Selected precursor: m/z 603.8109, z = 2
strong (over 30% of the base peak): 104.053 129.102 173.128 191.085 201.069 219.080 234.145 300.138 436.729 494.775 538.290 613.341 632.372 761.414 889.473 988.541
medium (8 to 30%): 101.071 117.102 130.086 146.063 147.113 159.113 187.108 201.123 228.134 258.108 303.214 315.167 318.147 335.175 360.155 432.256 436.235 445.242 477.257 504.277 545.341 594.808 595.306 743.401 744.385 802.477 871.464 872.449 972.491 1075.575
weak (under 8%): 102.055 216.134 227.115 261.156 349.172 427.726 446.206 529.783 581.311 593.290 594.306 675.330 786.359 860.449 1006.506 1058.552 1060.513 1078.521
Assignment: MSVQESLERK
Posterior probability: 0.99
Not ruled out: none found
Calculated mass: 1205.6074 Da; Error: -0.1 ppm; Matched intensity: 82%; Bonds covered: 9 of 9; Source protein: Glutamate dehydrogenase 1, mitochondrial (GLUD1, P00367); Protein positions: 468-477; Organism: Homo sapiens; Observed mass: 1205.607 Da; Order taken from the database: none
Matched peaks: imm(Q) at 101.071, imm(E) at 102.055, imm(M) at 104.053, y1-H2O at 129.102, y1-NH3 at 130.086, y1 at 147.113, internal SV-CO at 159.113, internal SL-CO at 173.128, internal SV at 187.108, a2 at 191.085, b2-H2O at 201.069, internal SL at 201.123, b2 at 219.080, internal VQ at 228.134, internal QE at 258.108, b3-H2O at 300.138, y2 at 303.214, internal SVQ at 315.167, b3 at 318.147, y3 at 432.256, y7-H2O 2+ at 436.235, y7-NH3 2+ at 436.729, y7 2+ at 445.242, b4 at 446.206, y8 2+ at 494.775, y9-NH3 2+ at 529.783, y9 2+ at 538.290, y4 at 545.341, parent-H2O 2+ at 594.808, parent-H2O 2+ M+1 at 595.306, y5 at 632.372, y6-H2O at 743.401, y6-NH3 at 744.385, y6 at 761.414, y7-H2O at 871.464, y7-NH3 at 872.449, y7 at 889.473, y8 at 988.541, y9-NH3 at 1058.552, b9 at 1060.513, y9 at 1075.575

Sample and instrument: The biological source of the sample is Homo sapiens. Sample details: method: Q Exactive, LC-MS/MS. The fragmentation method was HCD.